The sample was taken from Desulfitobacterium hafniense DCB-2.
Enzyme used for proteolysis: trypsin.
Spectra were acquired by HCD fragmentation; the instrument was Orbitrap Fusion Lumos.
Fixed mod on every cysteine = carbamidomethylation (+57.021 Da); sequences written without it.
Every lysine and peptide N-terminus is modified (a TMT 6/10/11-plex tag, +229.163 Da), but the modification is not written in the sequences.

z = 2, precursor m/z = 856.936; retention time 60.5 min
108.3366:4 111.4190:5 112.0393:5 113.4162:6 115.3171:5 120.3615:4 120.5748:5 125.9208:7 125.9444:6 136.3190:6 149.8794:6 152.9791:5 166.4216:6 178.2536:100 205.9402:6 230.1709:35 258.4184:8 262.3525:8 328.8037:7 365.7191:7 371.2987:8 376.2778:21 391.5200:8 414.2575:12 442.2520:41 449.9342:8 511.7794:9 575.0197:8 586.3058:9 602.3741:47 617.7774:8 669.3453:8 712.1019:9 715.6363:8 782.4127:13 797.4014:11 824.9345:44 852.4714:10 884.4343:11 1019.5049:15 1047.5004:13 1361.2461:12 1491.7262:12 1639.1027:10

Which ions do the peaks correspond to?
tag ion: 230.1709
y1: 376.2778
a2: 414.2575
b2: 442.2520
b4: 586.3058
y3: 602.3741
b5-CH4SO: 669.3453
b6-CH4SO: 797.4014
precursor-CH4SO²⁺: 824.9345
y5: 852.4714
b7-CH4SO: 884.4343
b8-CH4SO: 1047.5004

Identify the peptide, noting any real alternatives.
PDGSM[Oxidation]QSYPEK (0.99)

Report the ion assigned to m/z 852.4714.
m/z 852.4714 is due to y5, that is, the last 5 residues (SYPEK), charge 1+.